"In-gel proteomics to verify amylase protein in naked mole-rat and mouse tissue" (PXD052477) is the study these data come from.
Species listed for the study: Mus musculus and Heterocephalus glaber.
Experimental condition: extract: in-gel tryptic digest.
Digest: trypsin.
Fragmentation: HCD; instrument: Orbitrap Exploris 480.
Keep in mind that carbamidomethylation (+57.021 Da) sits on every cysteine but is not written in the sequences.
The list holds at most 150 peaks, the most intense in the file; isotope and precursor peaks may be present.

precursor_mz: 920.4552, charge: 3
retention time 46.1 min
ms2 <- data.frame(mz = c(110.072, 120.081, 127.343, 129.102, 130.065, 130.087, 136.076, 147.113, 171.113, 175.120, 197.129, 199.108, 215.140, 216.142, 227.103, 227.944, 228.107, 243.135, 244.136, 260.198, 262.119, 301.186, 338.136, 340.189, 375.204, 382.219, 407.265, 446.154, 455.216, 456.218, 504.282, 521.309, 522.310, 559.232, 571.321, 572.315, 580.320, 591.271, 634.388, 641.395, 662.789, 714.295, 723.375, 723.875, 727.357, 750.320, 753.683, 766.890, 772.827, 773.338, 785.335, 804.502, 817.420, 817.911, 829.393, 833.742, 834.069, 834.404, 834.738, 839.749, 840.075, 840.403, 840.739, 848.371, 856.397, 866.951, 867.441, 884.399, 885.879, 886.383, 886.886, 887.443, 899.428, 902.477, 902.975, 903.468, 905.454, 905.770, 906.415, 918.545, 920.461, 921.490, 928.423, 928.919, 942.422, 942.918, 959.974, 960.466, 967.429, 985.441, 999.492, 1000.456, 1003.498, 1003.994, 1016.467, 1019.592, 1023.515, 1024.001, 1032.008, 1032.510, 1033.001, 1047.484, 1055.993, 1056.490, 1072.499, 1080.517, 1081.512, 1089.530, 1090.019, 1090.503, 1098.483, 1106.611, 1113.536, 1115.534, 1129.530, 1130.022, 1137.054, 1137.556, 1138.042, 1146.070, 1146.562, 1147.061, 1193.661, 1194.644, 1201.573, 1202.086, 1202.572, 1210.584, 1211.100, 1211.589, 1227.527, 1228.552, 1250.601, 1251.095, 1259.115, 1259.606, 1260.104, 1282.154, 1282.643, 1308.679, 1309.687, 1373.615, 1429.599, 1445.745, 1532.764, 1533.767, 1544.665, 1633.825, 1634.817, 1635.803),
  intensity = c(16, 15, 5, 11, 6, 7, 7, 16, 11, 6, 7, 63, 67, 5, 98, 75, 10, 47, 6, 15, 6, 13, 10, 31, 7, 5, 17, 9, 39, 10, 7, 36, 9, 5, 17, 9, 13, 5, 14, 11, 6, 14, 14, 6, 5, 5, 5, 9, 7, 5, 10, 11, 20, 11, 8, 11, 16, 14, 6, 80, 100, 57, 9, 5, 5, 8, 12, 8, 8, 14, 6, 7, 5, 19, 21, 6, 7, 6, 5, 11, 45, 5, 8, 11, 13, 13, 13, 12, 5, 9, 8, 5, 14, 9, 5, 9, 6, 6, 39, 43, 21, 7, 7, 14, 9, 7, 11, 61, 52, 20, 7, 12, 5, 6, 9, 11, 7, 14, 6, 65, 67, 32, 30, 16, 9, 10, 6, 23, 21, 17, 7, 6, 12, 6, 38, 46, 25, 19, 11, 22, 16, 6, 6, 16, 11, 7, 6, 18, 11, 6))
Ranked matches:
1. IEPELDGSDAVTSHDSSTNGLINFIK 99%
PTMs: none | Chemical formula: C118H187N31O45 | Mass error: +5.1 ppm | Share of listed intensity explained: 57% | Bond coverage: 23 of 25 | Observed mass: 2758.344 Da | Order not shown by the fragments: I1-E2, G20-L21
Fragment assignments:
imm H	110.072
imm F	120.081
y1-H2O	129.102
y1-NH3	130.087
y1	147.113
int AV	171.113
int EP-CO	199.108
a2	215.140
a2 isotope	216.142
int EP	227.103
int EP isotope	228.107
b2	243.135
b2 isotope	244.136
y2	260.198
int NF	262.119
b3	340.189
int INF	375.204
y3	407.265
int PELD	455.216
int PELD isotope	456.218
y4-NH3	504.282
y4	521.309
y4 isotope	522.310
y5	634.388
y13++	723.375
y13++ isotope	723.875
y14++	766.890
y7	804.502
y15++	817.420
y24+++	839.749
y16++	866.951
y17++	902.477
y17++ isotope	902.975
y8	918.545
y18++	959.974
y19++	1003.498
y19++ isotope	1003.994
y9	1019.592
y20++	1032.008
y20++ isotope	1032.510
y21-H2O++	1080.517
y21++	1089.530
y10	1106.611
y22-H2O++	1137.054
y22-NH3++	1137.556
y22++	1146.070
y22++ isotope	1146.562
y22++ 2nd isotope	1147.061
y11	1193.661
y23-H2O++	1201.573
y23++	1210.584
y24++	1259.115
y24++ isotope	1259.606
y24++ 2nd isotope	1260.104
y12	1308.679
y12 isotope	1309.687
y13	1445.745
y14	1532.764
y14 isotope	1533.767
y15	1633.825
y15 isotope	1634.817